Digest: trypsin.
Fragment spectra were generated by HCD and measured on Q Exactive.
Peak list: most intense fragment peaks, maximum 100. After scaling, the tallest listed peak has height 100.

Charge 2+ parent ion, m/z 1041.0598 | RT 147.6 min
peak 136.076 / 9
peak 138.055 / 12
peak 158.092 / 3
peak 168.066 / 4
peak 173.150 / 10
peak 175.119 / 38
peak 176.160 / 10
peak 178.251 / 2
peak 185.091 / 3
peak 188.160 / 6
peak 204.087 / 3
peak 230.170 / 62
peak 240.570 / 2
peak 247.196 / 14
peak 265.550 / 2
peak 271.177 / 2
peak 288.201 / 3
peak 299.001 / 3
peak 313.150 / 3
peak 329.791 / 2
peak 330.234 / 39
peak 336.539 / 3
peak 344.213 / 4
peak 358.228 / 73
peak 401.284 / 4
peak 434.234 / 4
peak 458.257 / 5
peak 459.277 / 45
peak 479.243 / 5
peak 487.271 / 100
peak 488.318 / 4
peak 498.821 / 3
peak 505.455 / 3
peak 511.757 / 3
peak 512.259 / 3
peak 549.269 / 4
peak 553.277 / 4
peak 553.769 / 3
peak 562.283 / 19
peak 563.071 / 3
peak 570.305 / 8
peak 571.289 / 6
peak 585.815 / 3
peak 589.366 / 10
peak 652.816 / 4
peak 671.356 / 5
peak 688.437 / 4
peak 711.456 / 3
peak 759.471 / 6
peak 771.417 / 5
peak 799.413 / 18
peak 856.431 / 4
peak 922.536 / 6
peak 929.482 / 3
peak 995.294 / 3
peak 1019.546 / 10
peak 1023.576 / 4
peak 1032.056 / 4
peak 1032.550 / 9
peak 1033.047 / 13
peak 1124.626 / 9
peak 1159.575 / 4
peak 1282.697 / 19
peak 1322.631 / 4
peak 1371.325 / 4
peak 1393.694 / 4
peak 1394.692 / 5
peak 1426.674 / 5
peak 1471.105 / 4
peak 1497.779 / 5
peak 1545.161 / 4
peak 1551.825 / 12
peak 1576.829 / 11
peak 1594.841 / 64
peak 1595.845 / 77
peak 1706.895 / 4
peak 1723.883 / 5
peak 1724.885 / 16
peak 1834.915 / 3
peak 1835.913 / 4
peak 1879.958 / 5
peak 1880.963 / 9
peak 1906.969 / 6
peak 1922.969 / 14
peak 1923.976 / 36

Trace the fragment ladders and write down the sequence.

For the precursor at m/z 1041.0598 in charge state 2+, the neutral mass is 2080.105 Da.

The y ions, taken from the C-terminus, build up from water plus a proton (19.018):
y1 175.119: +156.101 = R
y2 288.201: +113.082 = L/I
y3 401.284: +113.083 = L/I
y4 488.318: +87.034 = S
y5 589.366: +101.048 = T
y6 688.437: +99.071 = V
y7 759.471: +71.034 = A
y8 922.536: +163.065 = Y
y9 1023.576: +101.040 = T
y10 1124.626: +101.050 = T
y12 1282.697: +158.071 = a gap that fits A + S, or G + T (order open)
y14 1497.779: +215.082 = a gap that fits N + T, or Q + S (order open)
y15 1594.841: +97.062 = P
y16 1723.883: +129.042 = E
From the last y ion to the intact peptide (MH+): 357.23 = Q with the terminal +229.16

For the b series, read from the N-terminus and start from a proton (1.007):
b1 358.228: +357.221 = Q with the terminal +229.16
b2 487.271: +129.043 = E
b4 671.356: +184.085 = a gap that fits P + S (order open)
b5 799.413: +128.057 = Q
b6 856.431: +57.018 = G
b(n) 1159.575: +303.144 = a gap that fits M(+15.99) + R (order open)
b(n) 1322.631: +163.056 = Y
b(n) 1906.969: +584.338 = a gap of unknown composition
Step from the final b ion to the whole peptide (MH+ - H2O): 156.13 = R

b 671.356 plus y 1497.779 differs from the neutral mass plus two protons by 87.02 = S
b 856.431 plus y 1124.626 differs from the neutral mass plus two protons by 101.06 = T

The peptide in the match is [TMT6plex]-QEPSQGTTTYAVTSILR, at 2080.100 Da by calculation. The masses do not tell L from I, so that choice is not read from the ladders.

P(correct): 99%
Fragment ions: 136.08 is imm. Y; 158.09 is y1-NH3; 175.12 is y1; 185.09 is internal-PS; 230.17 is intact tag; 271.18 is y2-NH3; 288.20 is y2; 313.15 is internal-PSQ; 330.23 is a1; 358.23 is b1; 401.28 is y3; 459.28 is a2; 487.27 is b2; 488.32 is y4; 589.37 is y5; 671.36 is b4; 688.44 is y6; 759.47 is y7; 771.42 is a5; 799.41 is b5; 856.43 is b6; 922.54 is y8; 1023.58 is y9; 1032.06 is parent-H2O²⁺; 1032.55 is parent-NH3²⁺; 1033.05 is parent-NH3²⁺ isotope; 1124.63 is y10; 1159.58 is b9; 1282.70 is y12; 1322.63 is b10; 1393.69 is b11; 1394.69 is b11 isotope; 1497.78 is y14; 1576.83 is y15-H2O; 1594.84 is y15; 1595.85 is y15 isotope; 1723.88 is y16; 1906.97 is b16